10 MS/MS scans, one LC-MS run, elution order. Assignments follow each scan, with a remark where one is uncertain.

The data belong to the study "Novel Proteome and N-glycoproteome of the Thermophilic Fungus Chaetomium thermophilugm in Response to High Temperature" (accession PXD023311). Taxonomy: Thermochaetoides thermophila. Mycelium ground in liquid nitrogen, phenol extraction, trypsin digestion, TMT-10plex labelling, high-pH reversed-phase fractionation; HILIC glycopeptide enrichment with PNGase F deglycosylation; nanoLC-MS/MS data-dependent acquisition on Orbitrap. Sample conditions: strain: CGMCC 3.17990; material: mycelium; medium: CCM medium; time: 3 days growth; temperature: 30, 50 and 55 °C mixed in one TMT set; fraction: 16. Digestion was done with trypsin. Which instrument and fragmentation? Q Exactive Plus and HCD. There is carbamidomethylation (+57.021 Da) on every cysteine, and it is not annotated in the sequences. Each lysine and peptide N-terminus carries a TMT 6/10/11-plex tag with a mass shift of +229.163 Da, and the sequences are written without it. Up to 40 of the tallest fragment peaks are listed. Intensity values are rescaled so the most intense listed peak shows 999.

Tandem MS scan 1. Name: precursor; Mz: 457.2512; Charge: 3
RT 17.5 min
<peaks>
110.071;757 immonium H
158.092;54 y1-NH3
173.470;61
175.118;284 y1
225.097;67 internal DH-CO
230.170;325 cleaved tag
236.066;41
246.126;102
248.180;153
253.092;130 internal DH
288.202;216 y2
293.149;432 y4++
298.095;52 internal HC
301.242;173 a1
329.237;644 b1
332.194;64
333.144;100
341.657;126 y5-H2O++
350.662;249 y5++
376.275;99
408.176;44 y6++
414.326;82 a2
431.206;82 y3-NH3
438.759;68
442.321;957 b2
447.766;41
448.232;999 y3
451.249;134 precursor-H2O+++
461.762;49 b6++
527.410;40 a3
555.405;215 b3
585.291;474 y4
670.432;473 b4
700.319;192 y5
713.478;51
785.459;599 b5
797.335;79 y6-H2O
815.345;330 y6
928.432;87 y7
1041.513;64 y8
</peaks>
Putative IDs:
#1 VLIN[Deamidated]DHCLR (prob. 99%)

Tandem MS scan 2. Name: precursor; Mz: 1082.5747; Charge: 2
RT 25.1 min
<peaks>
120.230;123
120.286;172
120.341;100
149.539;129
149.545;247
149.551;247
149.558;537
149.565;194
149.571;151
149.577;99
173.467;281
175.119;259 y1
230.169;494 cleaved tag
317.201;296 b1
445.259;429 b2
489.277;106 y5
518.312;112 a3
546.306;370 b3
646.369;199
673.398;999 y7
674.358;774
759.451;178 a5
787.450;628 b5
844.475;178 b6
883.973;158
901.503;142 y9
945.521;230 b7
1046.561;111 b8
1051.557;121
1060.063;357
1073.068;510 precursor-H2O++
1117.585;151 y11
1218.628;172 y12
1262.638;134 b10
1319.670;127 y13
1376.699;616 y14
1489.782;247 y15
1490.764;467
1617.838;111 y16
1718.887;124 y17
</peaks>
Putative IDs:
#1 SQTQIGTTSELDALAATAR picked at isotope +1 (prob. 99%)

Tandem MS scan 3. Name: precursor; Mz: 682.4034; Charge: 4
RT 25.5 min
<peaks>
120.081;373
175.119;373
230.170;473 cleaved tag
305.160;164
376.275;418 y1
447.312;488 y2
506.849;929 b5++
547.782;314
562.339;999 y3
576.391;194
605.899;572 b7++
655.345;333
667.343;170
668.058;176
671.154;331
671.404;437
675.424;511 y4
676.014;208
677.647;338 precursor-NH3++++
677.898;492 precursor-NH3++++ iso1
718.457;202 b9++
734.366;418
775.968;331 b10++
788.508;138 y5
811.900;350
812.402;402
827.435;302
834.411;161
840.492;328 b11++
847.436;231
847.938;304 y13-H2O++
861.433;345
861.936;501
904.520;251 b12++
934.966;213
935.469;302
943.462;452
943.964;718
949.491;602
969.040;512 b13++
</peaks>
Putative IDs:
#1 AQLLKPTPQDEQELLDAK picked at isotope +2 (prob. 90%)

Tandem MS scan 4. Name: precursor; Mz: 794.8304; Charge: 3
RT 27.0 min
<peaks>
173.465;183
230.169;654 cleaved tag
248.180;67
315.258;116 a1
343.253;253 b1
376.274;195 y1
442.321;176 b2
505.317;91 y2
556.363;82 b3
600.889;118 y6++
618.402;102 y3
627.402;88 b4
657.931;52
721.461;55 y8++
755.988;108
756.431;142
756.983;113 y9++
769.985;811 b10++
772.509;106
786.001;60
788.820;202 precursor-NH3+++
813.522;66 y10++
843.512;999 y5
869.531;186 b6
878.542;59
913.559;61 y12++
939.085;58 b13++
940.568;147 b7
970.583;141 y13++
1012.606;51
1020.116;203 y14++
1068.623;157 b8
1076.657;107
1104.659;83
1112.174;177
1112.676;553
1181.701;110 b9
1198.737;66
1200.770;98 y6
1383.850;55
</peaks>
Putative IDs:
#1 LVNAEIAQLKPQIEK picked at isotope +1 (prob. 99%)

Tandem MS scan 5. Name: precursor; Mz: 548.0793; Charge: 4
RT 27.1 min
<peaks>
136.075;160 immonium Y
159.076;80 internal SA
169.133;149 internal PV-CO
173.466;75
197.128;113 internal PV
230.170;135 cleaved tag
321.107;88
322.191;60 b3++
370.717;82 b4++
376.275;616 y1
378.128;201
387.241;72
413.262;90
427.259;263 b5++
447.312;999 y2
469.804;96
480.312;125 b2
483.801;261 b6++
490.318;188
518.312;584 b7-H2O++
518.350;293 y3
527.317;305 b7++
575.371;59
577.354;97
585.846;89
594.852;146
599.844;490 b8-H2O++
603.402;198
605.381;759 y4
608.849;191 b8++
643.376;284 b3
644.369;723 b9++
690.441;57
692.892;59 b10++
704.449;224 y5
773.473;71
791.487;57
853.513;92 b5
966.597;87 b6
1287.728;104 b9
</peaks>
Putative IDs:
#1 IHYPLISYAPVVSAAK picked at isotope +2 (prob. 99%)

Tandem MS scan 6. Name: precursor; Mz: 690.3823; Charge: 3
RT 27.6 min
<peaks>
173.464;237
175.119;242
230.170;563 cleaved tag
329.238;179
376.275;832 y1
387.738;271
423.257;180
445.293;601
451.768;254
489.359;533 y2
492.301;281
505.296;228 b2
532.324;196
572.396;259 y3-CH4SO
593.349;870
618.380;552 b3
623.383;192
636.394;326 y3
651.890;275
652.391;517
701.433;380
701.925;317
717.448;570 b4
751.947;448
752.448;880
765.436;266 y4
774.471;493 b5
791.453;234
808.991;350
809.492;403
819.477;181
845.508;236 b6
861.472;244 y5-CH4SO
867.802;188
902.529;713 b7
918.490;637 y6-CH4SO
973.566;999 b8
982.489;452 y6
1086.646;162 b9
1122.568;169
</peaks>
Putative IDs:
#1 QFLVGAGAIGCEM[Oxidation]LK picked at isotope +1 (prob. 99%)

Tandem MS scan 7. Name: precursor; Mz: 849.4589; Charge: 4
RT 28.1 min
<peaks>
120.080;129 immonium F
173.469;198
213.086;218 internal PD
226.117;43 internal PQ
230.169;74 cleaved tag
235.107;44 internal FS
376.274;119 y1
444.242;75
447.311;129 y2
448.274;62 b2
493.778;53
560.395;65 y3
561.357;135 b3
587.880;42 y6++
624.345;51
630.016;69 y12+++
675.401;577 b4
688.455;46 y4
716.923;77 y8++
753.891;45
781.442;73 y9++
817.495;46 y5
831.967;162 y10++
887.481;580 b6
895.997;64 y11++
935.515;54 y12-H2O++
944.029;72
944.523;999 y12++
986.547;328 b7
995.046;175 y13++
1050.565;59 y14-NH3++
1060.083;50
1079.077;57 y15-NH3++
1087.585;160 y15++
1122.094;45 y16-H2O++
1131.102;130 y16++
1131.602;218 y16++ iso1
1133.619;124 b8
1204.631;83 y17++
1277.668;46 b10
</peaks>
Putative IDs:
#1 FALNPDVFSGQTPQTEEEKEQLAK picked at isotope +1 (prob. 99%)

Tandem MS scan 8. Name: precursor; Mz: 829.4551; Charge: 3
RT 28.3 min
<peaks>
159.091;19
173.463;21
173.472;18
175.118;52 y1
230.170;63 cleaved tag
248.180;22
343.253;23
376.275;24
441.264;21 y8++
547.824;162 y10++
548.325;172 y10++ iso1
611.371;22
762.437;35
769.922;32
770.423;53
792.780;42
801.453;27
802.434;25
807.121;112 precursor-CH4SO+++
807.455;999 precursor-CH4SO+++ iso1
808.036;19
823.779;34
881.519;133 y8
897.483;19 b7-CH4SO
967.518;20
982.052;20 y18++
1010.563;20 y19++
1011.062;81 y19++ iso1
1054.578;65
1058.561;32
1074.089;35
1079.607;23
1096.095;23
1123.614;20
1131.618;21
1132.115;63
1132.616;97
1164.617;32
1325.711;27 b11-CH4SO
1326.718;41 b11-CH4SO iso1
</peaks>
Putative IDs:
#1 M[Oxidation]SGPTLESILDGRPPVTVNVR picked at isotope +3 (prob. 80%)
#2 something unlisted (prob. 20%)

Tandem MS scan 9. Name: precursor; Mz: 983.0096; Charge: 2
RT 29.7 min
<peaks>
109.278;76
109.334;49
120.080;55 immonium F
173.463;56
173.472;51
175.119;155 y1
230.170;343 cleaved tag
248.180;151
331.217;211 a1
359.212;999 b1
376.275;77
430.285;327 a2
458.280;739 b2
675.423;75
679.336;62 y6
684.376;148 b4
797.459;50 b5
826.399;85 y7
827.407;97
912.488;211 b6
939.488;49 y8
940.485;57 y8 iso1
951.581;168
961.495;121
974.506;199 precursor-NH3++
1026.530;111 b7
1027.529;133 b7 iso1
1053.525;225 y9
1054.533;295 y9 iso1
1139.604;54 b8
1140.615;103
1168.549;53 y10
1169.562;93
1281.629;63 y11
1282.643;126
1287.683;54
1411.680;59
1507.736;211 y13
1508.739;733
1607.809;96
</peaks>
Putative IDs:
#1 EVPELN[Deamidated]NIFSTTSQR (prob. 99%)

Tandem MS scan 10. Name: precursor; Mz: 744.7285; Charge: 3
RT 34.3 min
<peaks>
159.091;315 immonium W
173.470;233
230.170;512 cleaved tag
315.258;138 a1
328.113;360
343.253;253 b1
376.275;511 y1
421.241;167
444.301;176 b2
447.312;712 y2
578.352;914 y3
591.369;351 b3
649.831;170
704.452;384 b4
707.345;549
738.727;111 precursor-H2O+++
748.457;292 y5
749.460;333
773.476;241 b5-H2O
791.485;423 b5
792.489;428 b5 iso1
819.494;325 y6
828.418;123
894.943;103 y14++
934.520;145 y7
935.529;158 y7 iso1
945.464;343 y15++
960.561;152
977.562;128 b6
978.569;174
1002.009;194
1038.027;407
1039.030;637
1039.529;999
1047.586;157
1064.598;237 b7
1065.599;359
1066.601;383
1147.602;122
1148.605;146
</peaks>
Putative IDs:
#1 ITFLSWSPDDAGIMAK with a sodium ion in place of a proton (+21.982 Da) (unlocalised) (prob. 90%)